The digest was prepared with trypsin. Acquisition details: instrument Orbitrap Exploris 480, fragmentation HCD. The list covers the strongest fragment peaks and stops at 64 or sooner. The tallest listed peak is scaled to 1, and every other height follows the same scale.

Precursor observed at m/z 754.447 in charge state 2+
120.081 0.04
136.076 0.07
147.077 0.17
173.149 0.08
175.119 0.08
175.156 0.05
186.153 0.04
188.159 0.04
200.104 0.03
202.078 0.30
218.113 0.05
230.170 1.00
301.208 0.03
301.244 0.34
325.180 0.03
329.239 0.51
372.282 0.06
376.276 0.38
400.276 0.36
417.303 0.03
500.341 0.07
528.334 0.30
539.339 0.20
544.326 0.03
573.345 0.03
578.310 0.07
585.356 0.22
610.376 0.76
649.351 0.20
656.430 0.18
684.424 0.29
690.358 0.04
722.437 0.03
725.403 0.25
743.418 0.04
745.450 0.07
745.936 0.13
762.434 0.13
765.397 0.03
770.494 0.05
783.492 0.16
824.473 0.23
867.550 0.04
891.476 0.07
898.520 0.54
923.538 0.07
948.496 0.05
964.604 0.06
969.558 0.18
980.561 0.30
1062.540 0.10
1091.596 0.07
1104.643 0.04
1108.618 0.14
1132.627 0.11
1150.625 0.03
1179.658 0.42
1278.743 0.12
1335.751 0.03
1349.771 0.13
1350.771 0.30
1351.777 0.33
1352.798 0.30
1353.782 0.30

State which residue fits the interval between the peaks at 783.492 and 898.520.
They sit 115.028 apart, and that matches aspartate (D) (residue mass 115.027).

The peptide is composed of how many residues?
10 amino acid residues.

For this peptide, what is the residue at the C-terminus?
The residue is lysine (K).

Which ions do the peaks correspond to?
y1 (376.276); y2 (539.339); y3 (610.376); y4 (725.403); y5 (824.473); y6 (923.538); y7 (980.561); y8 (1108.618); y9 (1179.658); b1 (329.239); b2 (400.276); b3 (528.334); b4 (585.356); b5 (684.424); b6 (783.492); b7 (898.520); b8 (969.558); b9 (1132.627); y8-17 (1091.596); a1 (301.244); a2 (372.282); a3 (500.341); a5 (656.430); precursor-17(2+) (745.936); int AQ (200.104); imm Y (136.076); tag ion (230.170)

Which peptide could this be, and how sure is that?
(+229.16)-VAQGVVDAYK(+229.16)
Est. probability: 0.99
Alternatives: none in contention